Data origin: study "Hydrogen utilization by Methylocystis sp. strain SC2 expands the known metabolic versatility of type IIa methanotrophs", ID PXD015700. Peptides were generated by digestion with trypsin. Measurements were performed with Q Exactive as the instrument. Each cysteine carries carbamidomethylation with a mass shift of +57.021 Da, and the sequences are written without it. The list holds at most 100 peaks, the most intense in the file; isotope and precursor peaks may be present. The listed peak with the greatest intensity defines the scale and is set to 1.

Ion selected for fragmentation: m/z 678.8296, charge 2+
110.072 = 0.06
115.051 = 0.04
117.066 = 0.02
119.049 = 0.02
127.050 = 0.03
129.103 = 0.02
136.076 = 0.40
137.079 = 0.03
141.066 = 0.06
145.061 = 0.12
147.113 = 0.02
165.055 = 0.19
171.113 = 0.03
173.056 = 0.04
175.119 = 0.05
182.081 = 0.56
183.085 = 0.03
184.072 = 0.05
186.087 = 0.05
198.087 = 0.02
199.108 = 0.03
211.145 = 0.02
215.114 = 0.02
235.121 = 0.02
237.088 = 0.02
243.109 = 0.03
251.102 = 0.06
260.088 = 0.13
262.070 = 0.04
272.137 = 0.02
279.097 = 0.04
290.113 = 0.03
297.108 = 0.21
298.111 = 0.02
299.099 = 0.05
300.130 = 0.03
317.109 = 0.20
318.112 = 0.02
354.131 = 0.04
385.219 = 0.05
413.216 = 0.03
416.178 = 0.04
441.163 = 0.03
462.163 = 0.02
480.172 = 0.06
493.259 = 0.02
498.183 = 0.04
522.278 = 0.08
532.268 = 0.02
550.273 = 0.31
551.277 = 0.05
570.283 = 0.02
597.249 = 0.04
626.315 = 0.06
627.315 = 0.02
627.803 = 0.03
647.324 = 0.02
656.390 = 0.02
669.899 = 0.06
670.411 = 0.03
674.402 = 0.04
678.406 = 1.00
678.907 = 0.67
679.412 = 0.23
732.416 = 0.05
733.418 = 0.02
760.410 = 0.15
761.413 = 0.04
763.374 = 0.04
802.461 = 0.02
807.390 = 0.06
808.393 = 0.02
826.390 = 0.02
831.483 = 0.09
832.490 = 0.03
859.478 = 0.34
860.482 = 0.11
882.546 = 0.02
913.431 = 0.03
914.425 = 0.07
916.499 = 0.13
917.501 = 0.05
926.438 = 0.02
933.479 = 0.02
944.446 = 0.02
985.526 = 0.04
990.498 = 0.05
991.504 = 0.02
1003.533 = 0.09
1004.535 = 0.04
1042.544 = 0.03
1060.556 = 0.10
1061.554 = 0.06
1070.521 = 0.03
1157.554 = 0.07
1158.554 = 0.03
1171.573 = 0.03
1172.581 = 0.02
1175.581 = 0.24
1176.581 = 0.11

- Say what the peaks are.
  110.072: immonium H | 115.051: b2+ | 117.066: internal GS-CO | 127.050: internal GS-H2O | 136.076: immonium Y | 137.079: immonium Y isotope | 145.061: internal GS | 171.113: internal GI | 173.056: internal GD | 182.081: y1+ | 183.085: y1+ isotope | 186.087: b3+ | 211.145: internal PL | 215.114: a4+ | 235.121: internal HP | 243.109: b4+ | 260.088: internal SGD | 272.137: a5+ | 279.097: y2-H2O+ | 297.108: y2+ | 298.111: y2+ isotope | 300.130: b5+ | 317.109: internal GSGD | 318.112: internal GSGD isotope | 354.131: y3+ | 385.219: a6+ | 413.216: b6+ | 441.163: y4+ | 480.172: y5-H2O+ | 498.183: y5+ | 522.278: a7+ | 532.268: b7-H2O+ | 550.273: b7+ | 551.277: b7+ isotope | 597.249: y6+ | 647.324: b8+ | 732.416: a9+ | 733.418: a9+ isotope | 760.410: b9+ | 761.413: b9+ isotope | 807.390: y8+ | 808.393: y8+ isotope | 831.483: a10+ | 832.490: a10+ isotope | 859.478: b10+ | 860.482: b10+ isotope | 916.499: b11+ | 917.501: b11+ isotope | 926.438: y9-H2O+ | 944.446: y9+ | 985.526: b12-H2O+ | 1003.533: b12+ | 1004.535: b12+ isotope | 1042.544: b13-H2O+ | 1060.556: b13+ | 1061.554: b13+ isotope | 1171.573: y12+ | 1172.581: y12+ isotope | 1175.581: b14+ | 1176.581: b14+ isotope

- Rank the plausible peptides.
  GGAGGIHPLVGSGDY
Confidence: 99%

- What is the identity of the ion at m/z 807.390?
  Peak m/z 807.390 -> y8+: the last 8 residues (PLVGSGDY), charge 1+.

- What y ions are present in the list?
  y1, y2, y3, y4, y5, y6, y8, y9 and y12.

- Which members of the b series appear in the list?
  b2, b3, b4, b5, b6, b7, b8, b9, b10, b11, b12, b13 and b14.